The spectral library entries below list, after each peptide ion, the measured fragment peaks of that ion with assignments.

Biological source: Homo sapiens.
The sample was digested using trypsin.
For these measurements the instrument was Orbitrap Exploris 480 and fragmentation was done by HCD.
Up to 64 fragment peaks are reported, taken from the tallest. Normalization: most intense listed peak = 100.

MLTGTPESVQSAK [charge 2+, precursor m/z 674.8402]
110.0707/8
129.1018/18 = y1-H2O
136.0752/8
143.1167/6
147.1122/15 = y1
157.0967/9
173.0920/8
175.1183/10
183.1121/8
185.1641/8
200.1381/23 = y2-H2O
215.1380/10
216.0966/7
217.1361/65 = a2
228.1338/10
245.1306/27 = b2
260.1242/8 = internal TGT
312.1184/7
319.1589/17
346.1745/10 = b3
353.2174/12
381.2145/12
423.2224/11 = y8²⁺
432.2404/8
433.2396/13 = y4
441.2269/10
452.7012/9
473.7466/8 = y9²⁺
486.2341/12 = b5-H2O
493.2415/7 = y10-H2O²⁺
504.2442/7 = b5
541.2657/7
569.2459/10
595.2742/8
631.3859/32
657.3449/30
658.3391/7
660.3287/17
661.3397/22
662.3297/7
665.3265/51
677.3187/13
708.3588/9
732.3166/16
762.3857/9
837.3464/36
838.3635/18
845.4331/100 = y8
863.3504/16
881.4487/7
890.4246/8
891.4316/15
934.3943/11
946.4709/10 = y9
950.4322/34
1003.5062/26 = y10
1020.4705/13
1077.4915/16
1086.5225/9 = y11-H2O
1104.5455/47 = y11
1120.5320/37
1137.5129/12
1150.4576/10
1248.5640/11
P(correct): 99%